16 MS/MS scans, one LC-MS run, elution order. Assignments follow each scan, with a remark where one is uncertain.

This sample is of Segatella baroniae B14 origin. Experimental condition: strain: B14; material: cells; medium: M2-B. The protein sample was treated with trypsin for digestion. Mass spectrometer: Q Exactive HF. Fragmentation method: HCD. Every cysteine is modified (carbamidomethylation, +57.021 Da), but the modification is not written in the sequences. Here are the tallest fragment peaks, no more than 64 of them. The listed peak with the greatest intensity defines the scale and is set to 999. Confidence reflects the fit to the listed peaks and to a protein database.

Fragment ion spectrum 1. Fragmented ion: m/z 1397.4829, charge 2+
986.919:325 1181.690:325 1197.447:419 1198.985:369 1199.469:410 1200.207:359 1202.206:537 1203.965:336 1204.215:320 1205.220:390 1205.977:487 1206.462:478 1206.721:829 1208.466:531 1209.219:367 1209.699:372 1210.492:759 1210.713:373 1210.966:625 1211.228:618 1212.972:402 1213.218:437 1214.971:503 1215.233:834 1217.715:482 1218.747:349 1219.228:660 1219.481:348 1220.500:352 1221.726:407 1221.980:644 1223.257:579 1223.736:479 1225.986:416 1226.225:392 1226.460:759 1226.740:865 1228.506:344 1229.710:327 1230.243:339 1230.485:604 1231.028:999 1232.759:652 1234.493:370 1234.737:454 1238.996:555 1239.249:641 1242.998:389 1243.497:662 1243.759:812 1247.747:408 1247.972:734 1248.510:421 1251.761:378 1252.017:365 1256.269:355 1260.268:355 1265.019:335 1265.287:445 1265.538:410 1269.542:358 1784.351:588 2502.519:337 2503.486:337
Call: no reliable match

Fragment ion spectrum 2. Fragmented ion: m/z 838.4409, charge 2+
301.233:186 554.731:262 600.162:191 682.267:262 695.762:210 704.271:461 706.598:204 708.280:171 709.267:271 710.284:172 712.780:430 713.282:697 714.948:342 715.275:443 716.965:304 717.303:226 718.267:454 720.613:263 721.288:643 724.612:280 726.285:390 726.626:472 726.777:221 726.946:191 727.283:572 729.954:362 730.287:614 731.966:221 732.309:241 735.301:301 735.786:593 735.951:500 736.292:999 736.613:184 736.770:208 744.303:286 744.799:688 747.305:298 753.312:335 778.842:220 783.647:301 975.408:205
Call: unknown

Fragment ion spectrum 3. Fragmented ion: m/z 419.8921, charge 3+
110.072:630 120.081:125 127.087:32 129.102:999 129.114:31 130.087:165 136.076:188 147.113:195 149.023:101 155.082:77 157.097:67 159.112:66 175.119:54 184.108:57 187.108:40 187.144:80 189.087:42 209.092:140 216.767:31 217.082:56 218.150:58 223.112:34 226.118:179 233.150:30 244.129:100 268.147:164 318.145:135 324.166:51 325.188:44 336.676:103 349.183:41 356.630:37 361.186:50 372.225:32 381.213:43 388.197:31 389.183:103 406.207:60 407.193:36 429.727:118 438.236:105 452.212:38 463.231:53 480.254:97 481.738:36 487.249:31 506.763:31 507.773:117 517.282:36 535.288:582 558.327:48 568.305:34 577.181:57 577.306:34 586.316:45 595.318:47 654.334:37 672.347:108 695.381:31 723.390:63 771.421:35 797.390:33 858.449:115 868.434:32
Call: GVSVHPGYAKDK (70%)
Annotated peaks:
110.07 → immonium H
127.09 → internal PG-CO
129.10 → a2+
130.09 → y1-NH3+
136.08 → immonium Y
147.11 → y1+
155.08 → internal PG
157.10 → b2+
187.11 → y3-NH3++
226.12 → b3-H2O+
244.13 → b3+
318.15 → internal PGY
324.17 → internal SVH
325.19 → b4-H2O+
372.23 → y3-H2O+
389.18 → internal PGYA
480.25 → b5+
507.77 → y9++
577.31 → b6+
797.39 → b8+
868.43 → b9+

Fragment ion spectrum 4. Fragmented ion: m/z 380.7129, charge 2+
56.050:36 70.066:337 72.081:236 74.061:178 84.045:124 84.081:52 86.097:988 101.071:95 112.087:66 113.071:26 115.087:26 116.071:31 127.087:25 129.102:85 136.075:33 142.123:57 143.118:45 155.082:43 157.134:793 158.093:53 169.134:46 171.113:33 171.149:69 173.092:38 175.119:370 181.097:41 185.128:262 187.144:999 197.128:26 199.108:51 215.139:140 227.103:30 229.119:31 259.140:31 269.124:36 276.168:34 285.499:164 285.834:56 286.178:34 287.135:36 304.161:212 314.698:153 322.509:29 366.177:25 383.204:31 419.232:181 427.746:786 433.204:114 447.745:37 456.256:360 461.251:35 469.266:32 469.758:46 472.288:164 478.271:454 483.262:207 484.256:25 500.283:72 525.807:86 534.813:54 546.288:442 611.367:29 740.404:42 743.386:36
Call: unknown

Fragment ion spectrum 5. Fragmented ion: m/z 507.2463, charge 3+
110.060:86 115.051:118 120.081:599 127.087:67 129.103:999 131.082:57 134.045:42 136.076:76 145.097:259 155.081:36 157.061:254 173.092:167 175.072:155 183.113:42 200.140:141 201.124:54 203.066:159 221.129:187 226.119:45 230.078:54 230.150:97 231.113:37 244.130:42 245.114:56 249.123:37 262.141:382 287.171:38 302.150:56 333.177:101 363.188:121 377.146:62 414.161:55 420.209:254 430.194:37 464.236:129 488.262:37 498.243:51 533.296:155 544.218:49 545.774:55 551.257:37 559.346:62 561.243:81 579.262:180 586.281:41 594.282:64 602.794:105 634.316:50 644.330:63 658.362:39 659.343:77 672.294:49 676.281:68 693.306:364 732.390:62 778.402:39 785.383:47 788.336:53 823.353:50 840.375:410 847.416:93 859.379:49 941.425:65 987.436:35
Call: no confident match

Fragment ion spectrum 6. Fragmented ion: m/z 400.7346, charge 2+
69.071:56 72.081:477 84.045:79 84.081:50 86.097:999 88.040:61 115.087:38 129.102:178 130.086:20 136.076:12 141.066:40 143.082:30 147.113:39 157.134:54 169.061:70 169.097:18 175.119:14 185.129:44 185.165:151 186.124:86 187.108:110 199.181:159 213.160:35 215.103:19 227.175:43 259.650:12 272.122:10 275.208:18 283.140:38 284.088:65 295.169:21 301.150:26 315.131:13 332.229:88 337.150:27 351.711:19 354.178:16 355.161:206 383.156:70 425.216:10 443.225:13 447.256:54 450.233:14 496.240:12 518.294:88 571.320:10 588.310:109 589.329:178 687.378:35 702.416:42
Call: none found

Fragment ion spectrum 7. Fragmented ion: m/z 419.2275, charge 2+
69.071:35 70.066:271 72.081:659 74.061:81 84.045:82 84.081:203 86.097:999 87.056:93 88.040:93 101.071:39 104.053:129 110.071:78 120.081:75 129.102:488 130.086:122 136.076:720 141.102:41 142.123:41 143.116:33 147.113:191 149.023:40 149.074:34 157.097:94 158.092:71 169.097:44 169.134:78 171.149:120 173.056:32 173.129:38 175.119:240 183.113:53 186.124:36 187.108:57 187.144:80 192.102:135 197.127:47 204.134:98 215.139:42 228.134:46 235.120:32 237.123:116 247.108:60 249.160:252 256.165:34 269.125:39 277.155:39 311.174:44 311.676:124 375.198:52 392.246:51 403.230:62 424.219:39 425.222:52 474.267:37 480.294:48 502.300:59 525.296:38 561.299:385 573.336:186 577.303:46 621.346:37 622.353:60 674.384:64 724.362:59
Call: LYSVAER (75%)
Annotated peaks:
72.08 → immonium V
84.05 → immonium E-H2O
86.10 → immonium L/I
136.08 → immonium Y
158.09 → y1-NH3+
169.10 → internal SV-H2O
175.12 → y1+
187.11 → internal SV
249.16 → a2+
277.16 → b2+
375.20 → y3+
474.27 → y4+
561.30 → y5+
724.36 → y6+

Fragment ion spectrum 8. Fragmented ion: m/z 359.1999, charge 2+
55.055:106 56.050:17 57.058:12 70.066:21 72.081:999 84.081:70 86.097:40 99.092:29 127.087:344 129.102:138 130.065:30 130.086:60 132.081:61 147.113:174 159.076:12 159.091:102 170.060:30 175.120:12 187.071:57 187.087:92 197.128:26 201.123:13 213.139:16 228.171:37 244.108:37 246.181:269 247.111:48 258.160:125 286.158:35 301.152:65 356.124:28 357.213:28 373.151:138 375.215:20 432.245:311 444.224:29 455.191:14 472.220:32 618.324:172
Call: not identified

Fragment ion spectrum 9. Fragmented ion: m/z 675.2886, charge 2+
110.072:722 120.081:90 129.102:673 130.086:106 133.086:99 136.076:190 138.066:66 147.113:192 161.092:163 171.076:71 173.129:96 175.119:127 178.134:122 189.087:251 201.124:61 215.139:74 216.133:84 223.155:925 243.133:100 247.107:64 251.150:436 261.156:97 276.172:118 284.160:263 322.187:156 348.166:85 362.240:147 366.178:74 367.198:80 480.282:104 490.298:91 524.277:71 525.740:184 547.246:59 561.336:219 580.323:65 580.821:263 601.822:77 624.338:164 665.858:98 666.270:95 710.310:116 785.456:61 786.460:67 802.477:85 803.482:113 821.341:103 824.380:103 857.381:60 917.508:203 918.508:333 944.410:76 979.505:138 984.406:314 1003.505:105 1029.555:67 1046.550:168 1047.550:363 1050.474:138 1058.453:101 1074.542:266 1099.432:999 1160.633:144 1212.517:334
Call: QYNSFYNEER (90%)
PTMs: none; Error: -4.3 ppm; Intensity explained: 7%; Source protein: DnaJ domain protein (PBR_0746, D8DT65); Organism: Segatella baroniae; Residues whose order the peaks leave open: Q1-Y2, N7-E9
Annotated peaks:
120.08 → immonium F
136.08 → immonium Y
175.12 → y1+
547.25 → y4+
710.31 → y5+
857.38 → y6+
944.41 → y7+
1058.45 → y8+

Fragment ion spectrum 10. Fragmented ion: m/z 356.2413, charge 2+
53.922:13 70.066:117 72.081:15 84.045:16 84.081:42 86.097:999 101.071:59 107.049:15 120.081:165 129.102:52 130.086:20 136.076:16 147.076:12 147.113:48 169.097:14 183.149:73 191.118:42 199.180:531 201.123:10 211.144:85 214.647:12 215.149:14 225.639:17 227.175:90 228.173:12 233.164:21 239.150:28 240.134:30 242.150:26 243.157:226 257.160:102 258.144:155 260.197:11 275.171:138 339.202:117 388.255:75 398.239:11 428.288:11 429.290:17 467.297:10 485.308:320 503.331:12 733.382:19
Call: unassigned

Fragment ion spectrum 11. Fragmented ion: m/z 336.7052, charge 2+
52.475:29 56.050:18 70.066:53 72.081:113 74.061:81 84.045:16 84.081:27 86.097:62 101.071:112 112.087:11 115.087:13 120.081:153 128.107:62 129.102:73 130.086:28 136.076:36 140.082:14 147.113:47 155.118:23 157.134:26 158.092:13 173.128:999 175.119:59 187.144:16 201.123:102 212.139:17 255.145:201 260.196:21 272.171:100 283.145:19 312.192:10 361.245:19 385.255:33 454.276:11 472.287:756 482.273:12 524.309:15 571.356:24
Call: TAGKPAK (35%)
Annotated peaks:
70.07 → immonium P
74.06 → a1+
84.08 → immonium K-NH3
129.10 → y1-H2O+
130.09 → y1-NH3+
147.11 → y1+
201.12 → y2-NH3+
571.36 → y6+

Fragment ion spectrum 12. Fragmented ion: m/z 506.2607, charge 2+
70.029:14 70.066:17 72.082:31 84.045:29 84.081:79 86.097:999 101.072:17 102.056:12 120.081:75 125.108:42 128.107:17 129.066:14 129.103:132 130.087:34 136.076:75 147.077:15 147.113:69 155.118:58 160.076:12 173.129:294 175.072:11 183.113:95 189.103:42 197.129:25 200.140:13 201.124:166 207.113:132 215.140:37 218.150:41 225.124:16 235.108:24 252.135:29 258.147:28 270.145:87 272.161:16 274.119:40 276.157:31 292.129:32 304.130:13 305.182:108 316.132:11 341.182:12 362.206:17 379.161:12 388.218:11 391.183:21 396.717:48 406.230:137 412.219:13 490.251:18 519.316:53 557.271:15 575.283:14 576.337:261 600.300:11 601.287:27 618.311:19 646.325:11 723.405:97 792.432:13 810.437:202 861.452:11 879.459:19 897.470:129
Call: none found
A peptide near this m/z would explain some peaks: LSSFGLTSAK (2+, m/z 505.78): y1+ 147.11, b2+ 201.12, y2+ 218.15, y3+ 305.18, y4+ 406.23, y5+ 519.32, y6+ 576.34, y7+ 723.41, y8+ 810.44, y9+ 897.47

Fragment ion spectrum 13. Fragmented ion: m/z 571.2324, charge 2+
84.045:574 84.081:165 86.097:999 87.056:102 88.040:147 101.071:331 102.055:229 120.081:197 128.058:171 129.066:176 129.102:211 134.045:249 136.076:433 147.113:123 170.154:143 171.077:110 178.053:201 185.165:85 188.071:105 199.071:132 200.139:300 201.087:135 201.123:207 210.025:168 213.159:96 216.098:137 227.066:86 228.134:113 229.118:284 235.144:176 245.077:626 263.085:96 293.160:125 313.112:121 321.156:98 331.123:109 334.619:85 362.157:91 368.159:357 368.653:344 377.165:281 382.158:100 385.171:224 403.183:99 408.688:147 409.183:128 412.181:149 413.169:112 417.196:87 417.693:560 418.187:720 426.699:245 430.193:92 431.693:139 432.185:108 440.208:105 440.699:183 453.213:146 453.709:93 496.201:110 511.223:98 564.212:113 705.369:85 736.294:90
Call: unassigned

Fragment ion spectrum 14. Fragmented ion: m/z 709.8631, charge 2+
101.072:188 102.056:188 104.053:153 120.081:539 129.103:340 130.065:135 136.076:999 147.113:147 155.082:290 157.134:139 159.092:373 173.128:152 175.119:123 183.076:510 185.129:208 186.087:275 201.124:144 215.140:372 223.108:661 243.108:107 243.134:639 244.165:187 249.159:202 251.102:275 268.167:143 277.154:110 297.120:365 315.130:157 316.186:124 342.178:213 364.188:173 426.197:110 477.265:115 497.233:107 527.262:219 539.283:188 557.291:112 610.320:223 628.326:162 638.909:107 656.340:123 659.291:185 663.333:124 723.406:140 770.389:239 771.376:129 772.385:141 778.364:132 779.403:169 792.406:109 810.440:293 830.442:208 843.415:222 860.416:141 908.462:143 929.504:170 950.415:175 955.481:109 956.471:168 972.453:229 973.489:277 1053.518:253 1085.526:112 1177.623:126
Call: unassigned

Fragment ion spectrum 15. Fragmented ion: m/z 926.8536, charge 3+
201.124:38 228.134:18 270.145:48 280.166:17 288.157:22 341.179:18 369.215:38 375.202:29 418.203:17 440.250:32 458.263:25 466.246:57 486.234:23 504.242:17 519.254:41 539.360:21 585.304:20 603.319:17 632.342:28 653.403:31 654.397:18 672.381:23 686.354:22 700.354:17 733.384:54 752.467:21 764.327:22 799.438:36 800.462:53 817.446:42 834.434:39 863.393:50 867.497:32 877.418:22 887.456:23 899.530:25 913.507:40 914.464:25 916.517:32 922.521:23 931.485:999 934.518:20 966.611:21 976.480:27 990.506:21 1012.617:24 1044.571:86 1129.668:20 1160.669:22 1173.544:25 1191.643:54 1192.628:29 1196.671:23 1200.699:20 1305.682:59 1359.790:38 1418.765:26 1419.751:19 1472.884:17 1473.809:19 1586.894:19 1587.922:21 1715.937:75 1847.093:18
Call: unidentified

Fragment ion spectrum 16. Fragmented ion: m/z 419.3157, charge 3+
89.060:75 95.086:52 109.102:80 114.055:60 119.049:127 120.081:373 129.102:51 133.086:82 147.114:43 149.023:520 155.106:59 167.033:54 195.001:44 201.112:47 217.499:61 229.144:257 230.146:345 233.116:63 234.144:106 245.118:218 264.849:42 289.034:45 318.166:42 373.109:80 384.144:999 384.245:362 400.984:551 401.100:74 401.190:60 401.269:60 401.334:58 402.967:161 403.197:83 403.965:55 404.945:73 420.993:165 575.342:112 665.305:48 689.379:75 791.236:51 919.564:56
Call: unassigned